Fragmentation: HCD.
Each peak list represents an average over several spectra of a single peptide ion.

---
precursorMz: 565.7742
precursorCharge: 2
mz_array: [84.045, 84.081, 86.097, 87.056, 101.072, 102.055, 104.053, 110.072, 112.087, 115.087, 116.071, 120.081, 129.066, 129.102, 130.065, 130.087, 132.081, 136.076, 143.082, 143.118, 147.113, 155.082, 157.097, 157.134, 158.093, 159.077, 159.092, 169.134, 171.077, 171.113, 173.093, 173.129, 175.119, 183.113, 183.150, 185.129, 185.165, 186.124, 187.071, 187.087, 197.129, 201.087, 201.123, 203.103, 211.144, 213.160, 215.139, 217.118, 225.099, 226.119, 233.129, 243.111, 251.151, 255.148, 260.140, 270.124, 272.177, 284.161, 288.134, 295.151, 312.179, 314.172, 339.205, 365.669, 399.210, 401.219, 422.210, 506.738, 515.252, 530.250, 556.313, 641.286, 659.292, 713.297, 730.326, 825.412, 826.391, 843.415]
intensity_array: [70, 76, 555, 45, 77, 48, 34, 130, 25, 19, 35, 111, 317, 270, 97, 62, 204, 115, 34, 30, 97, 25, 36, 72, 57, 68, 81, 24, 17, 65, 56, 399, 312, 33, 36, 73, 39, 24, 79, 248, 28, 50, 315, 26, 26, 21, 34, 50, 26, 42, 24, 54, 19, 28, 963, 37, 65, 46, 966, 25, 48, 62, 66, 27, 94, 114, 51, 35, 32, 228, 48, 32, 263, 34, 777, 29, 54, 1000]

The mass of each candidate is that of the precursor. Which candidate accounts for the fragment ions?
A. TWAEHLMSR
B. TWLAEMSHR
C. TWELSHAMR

Answer: B (TWLAEMSHR).

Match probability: 99%
Peak labels: y7 843.415, b2 288.134, a2 260.140, y6 730.326, immonium L/I 86.097, y1 175.119, y5 659.292, y4 530.250, immonium H 110.072, b3 401.219, y3 399.210, immonium W 159.092, int(LA) 185.129, int(LA-CO) 157.134, immonium E-H2O 84.045, int(LAE) 314.172, y1-NH3 158.093, int(AE-CO) 173.093, y7-NH3 826.391, y7^2 422.210, int(AE) 201.087, immonium E 102.055, y2 312.179, b2-H2O 270.124, y8-NH3^2 506.738, y6-NH3 713.297, immonium M 104.053, y5-H2O 641.286, y8^2 515.252, y7-H2O 825.412, y6^2 365.669, int(SH) 225.099, immonium R-NH3 112.087, y2-NH3 295.151